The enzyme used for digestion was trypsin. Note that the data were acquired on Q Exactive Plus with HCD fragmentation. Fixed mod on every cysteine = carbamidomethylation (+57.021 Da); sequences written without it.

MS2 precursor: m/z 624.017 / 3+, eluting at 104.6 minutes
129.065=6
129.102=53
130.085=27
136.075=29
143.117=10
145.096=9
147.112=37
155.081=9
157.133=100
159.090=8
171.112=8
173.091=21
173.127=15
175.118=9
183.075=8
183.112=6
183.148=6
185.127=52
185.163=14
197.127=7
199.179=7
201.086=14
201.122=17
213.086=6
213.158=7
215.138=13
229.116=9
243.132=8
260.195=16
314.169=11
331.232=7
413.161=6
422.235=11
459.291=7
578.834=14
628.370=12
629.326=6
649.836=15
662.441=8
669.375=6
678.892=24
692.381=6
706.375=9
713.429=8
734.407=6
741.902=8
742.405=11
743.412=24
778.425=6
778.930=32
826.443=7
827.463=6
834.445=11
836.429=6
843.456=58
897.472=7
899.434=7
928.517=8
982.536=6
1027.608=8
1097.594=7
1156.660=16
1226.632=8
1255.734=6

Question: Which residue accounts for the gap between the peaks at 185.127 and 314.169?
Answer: Spacing 129.042 -> glutamate (E), residue mass 129.043.

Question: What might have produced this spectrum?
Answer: ALEAETVQ(deam)EVRALGAALK 0.98

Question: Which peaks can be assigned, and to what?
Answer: int(GA) at 129.065 | y1-H2O at 129.102 | y1-NH3 at 130.085 | int(LG-CO) at 143.117 | y1 at 147.112 | a2 at 157.133 | int(LG) at 171.112 | int(EA-CO) at 173.091 | int(TV-CO) at 173.127 | int(EA-H2O) at 183.075 | int(TV-H2O) at 183.112 | b2 at 185.127 | int(EA) at 201.086 | int(TV) at 201.122 | int(LE-CO) at 215.138 | int(VQ(deam)) at 229.116 | int(LE) at 243.132 | y2 at 260.195 | b3 at 314.169 | y3 at 331.232 | y5 at 459.291 | y11++ at 578.834 | y12++ at 628.370 | b12++ at 649.836 | y13++ at 678.892 | b13++ at 706.375 | y14-H2O++ at 734.407 | y14++ at 743.412 | y15++ at 778.930 | y16-H2O++ at 834.445 | y16++ at 843.456 | y11 at 1156.660 | y12 at 1255.734